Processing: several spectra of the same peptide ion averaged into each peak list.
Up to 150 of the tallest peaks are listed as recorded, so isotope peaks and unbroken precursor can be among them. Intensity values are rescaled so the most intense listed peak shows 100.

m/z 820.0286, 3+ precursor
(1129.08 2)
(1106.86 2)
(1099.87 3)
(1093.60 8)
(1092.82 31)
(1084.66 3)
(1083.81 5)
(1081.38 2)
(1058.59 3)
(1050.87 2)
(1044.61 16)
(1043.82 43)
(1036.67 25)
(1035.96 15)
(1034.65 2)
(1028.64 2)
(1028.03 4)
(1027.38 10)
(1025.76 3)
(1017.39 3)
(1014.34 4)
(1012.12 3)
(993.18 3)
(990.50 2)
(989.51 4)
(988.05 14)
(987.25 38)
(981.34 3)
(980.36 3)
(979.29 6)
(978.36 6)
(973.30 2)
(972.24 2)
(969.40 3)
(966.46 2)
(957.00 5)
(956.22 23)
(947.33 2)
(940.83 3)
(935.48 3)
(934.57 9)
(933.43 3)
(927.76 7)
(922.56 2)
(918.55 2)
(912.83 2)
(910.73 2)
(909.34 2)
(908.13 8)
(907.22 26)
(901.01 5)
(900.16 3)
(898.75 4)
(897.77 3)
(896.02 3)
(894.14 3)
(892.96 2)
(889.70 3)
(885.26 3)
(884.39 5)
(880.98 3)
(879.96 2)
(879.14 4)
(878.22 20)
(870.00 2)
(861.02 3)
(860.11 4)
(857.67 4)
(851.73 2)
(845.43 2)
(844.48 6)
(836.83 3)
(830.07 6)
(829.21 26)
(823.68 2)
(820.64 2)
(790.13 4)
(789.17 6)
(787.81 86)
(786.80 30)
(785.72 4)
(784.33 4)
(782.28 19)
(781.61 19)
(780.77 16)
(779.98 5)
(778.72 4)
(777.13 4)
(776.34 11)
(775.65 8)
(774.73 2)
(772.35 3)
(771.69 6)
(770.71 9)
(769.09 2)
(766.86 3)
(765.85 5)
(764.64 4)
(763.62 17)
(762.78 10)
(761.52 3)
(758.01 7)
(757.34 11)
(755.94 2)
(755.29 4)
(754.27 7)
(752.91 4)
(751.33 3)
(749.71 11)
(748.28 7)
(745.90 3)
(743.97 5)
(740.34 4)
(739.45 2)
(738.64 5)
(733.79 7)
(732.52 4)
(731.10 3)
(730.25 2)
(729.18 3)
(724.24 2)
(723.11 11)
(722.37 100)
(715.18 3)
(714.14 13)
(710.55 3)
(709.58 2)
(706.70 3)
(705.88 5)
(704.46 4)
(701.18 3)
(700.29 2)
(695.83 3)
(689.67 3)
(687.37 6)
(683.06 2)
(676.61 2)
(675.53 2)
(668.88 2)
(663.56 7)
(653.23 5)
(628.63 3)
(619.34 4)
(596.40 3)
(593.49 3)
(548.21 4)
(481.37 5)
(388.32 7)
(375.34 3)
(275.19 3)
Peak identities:
ion	m/z
y8	934.57
y15++	878.22
y17++ +GV	956.22
y18++ +C(cam)	1035.96
y19++ +L	1092.82
y20+++ +C(cam)	782.28
b4	548.21
y15-H3PO4++	829.21
y17-H3PO4++	907.22
y18-H3PO4++	987.25
y19-H3PO4++	1043.82
b13-H3PO4++ or y13-H3PO4++	714.14
p-H3PO4+++	787.81
y8 13C	935.48
Best match: NC(cam)LC(cam)GVMVTAS(ph)HNPKLDNGYK
Conf.: 0.80
Not ruled out: NC(cam)LC(cam)GVMVT(ph)ASHNPKLDNGYK (confidence 0.20)

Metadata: This sample is of Plasmodium falciparum origin. Fragment ions were generated by CID. Fragment tolerance: 0.5 m/z.